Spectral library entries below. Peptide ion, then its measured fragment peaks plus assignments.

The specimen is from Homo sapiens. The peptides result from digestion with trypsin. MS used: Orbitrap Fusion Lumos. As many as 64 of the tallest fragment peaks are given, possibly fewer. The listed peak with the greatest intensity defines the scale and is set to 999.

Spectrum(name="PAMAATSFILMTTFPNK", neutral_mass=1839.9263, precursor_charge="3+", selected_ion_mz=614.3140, mzs=[147.112, 153.698, 153.862, 165.574, 167.079, 169.096, 169.133, 178.216, 187.107, 201.123, 212.103, 215.102, 217.134, 226.154, 233.164, 236.262, 243.381, 245.128, 259.095, 261.157, 291.166, 301.104, 312.176, 313.181, 341.180, 358.209, 371.229, 430.147, 484.255, 491.283, 501.631, 502.277, 505.273, 524.242, 543.252, 566.306, 586.336, 597.341, 612.281, 638.351, 639.515, 699.419, 707.371, 759.350, 777.360, 799.896, 808.457, 838.416, 859.562, 873.445, 890.449, 899.534, 900.526, 951.500, 952.491, 996.555, 1013.614], intensities=[153, 94, 96, 110, 106, 147, 145, 999, 225, 116, 217, 224, 286, 215, 285, 111, 124, 171, 153, 185, 139, 126, 266, 316, 131, 882, 159, 370, 150, 168, 128, 124, 222, 139, 144, 131, 261, 204, 181, 260, 127, 243, 310, 257, 260, 168, 314, 397, 197, 235, 155, 331, 164, 357, 236, 156, 156], annotation=["y1", "", "", "", "", "b2", "", "", "", "", "", "", "", "", "", "", "", "", "", "y2", "", "", "", "", "y3-17", "y3", "", "", "", "", "", "", "y4", "", "b6", "", "", "", "b7-18", "", "", "", "y6", "b8-18", "b8", "", "", "y7", "", "", "b9", "", "", "y8", "", "", ""])
Certainty: 99%

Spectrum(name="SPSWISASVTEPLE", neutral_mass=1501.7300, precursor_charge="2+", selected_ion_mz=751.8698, mzs=[129.101, 130.050, 133.042, 136.075, 148.060, 159.091, 175.119, 178.214, 183.149, 185.091, 200.139, 201.123, 211.144, 213.087, 216.097, 232.111, 260.105, 261.144, 270.144, 274.121, 282.179, 292.127, 320.543, 329.182, 340.189, 351.202, 358.197, 361.154, 367.136, 371.172, 391.181, 394.389, 430.208, 439.194, 440.192, 442.211, 458.205, 460.217, 470.362, 480.223, 484.258, 499.751, 543.290, 553.279, 571.288, 593.315, 621.250, 640.303, 723.368, 729.360, 733.366, 788.446, 798.379, 897.445, 912.454, 951.522, 998.493, 1064.605, 1127.527, 1136.554, 1274.734], intensities=[78, 44, 85, 209, 99, 69, 62, 217, 695, 67, 137, 53, 693, 65, 45, 113, 107, 289, 87, 75, 46, 98, 52, 58, 62, 54, 999, 216, 103, 78, 70, 49, 75, 48, 83, 47, 67, 49, 53, 80, 85, 107, 56, 49, 264, 59, 74, 62, 66, 104, 77, 85, 80, 77, 54, 206, 124, 118, 97, 56, 158], annotation=["", "y1-18", "", "", "y1", "immonium W", "", "", "", "b2", "", "", "", "", "", "", "", "y2", "", "", "", "", "", "", "y3-18", "", "y3", "", "", "PSW internal", "", "", "a4", "", "b4-18", "", "b4", "", "", "", "PSWI internal", "", "a5", "b5-18", "b5", "", "", "b6-18", "", "b7", "", "", "b8-18", "b9-18", "", "", "b10-18", "", "b11-18", "", ""])
Certainty: 99%

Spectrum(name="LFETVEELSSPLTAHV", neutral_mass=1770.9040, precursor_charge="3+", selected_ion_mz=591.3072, mzs=[157.097, 173.128, 175.070, 175.119, 177.113, 183.149, 201.123, 209.104, 211.144, 213.087, 215.141, 229.117, 233.165, 241.082, 243.135, 255.145, 259.092, 261.159, 277.119, 294.145, 310.148, 312.155, 319.187, 326.181, 330.167, 333.747, 358.160, 378.169, 390.200, 413.205, 427.229, 441.196, 459.215, 473.239, 491.248, 492.294, 520.286, 540.315, 554.285, 572.304, 637.366, 701.343, 708.534, 719.354, 724.396, 775.409, 811.432, 830.381, 848.408, 924.513, 974.483, 1053.544, 1264.464], intensities=[54, 109, 79, 54, 105, 129, 169, 63, 92, 93, 85, 111, 552, 71, 67, 697, 201, 317, 118, 102, 110, 153, 605, 205, 102, 67, 106, 96, 97, 79, 354, 72, 127, 120, 102, 124, 211, 249, 90, 159, 999, 183, 63, 137, 317, 237, 504, 155, 175, 102, 74, 73, 76], annotation=["", "TV-28 internal", "SS internal", "", "", "PL-28 internal", "TV internal", "AH internal", "PL internal", "", "LT internal", "VE internal", "a2", "EE-18 internal", "EL internal", "y2", "EE internal", "b2", "FE internal", "", "TAH internal", "ETV-18 internal", "y6^2", "y3", "ETV internal", "", "VEE internal", "", "b3", "", "y4", "", "", "b4-18", "b4", "", "PLTAH internal", "y5", "", "b5-18", "y6", "b6-18", "", "b6", "y7", "", "y8", "b7-18", "b7", "y9", "", "y10", ""])
Certainty: 99%